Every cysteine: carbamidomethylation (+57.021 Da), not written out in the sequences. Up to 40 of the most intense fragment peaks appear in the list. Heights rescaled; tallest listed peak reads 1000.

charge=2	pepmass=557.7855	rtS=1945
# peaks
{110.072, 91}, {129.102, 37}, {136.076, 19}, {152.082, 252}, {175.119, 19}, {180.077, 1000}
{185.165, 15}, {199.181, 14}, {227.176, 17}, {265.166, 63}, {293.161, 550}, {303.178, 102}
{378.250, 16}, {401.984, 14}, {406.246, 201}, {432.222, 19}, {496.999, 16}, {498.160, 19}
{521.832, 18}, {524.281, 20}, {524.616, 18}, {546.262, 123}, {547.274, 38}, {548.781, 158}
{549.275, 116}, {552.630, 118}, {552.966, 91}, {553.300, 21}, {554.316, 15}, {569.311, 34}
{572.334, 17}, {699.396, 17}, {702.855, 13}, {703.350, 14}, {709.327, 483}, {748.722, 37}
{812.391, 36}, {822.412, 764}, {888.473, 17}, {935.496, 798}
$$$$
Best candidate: (ac)-HILYNEQR (99%)
Modifications: acetylation on the N-terminus
Formula: C49H75N15O15
Error: -0.2 ppm
Matched intensity: 90%
Bonds covered: 7 of 7
Labelled peaks: 175.12 y1; 303.18 y2; 432.22 y3; 546.26 y4; 709.33 y5; 822.41 y6; 935.50 y7; 180.08 b1; 293.16 b2; 406.25 b3; 569.31 b4; 812.39 b6; 152.08 a1; 265.17 a2; 378.25 a3; 548.78 p-H2O(2+); 549.28 p-NH3(2+); 199.18 internal-IL-CO; 227.18 internal-IL; 110.07 Imm-H; 136.08 Imm-Y

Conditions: The sample was taken from Homo sapiens. Proteins were cut into peptides with trypsin. Acquired with HCD fragmentation.